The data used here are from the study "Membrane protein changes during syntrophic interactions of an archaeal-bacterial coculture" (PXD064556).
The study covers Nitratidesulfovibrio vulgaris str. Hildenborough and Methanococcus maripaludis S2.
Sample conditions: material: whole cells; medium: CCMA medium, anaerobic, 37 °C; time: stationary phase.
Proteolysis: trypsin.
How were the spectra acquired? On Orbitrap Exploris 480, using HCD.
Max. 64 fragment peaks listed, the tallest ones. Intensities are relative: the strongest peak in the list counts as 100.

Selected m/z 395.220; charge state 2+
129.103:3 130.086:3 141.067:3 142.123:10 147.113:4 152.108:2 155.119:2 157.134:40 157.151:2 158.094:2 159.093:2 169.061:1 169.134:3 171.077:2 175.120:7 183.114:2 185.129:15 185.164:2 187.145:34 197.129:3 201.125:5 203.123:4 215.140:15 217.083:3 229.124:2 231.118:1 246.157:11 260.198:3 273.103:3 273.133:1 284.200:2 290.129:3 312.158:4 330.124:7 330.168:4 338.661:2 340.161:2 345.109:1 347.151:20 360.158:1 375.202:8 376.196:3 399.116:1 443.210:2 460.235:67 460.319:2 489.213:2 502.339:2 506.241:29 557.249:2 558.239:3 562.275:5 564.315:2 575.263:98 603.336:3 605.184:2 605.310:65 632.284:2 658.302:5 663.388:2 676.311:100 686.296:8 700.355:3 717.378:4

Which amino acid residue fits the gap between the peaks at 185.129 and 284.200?
With a residue mass of 99.068, valine (V) matches the gap of 99.071.

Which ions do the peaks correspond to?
{"157.134": "a(2)+", "158.094": "y(1)-NH3+", "175.120": "y(1)+", "185.129": "b(2)+", "246.157": "y(2)+", "284.200": "b(3)+", "360.158": "int VME", "375.202": "y(3)+", "489.213": "y(4)-NH3+", "506.241": "y(4)+", "605.310": "y(5)+"}

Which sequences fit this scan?
AIVMEAR
Chance of being right: 0.98
Alternatives: nothing close

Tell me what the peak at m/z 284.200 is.
You are looking at b(3)+ at m/z 284.200, which corresponds to the first 3 residues (AIV), charge 1+.

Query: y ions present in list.
y1, y2, y3, y4 and y5.

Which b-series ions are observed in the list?
b2 and b3.

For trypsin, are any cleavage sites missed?
Zero.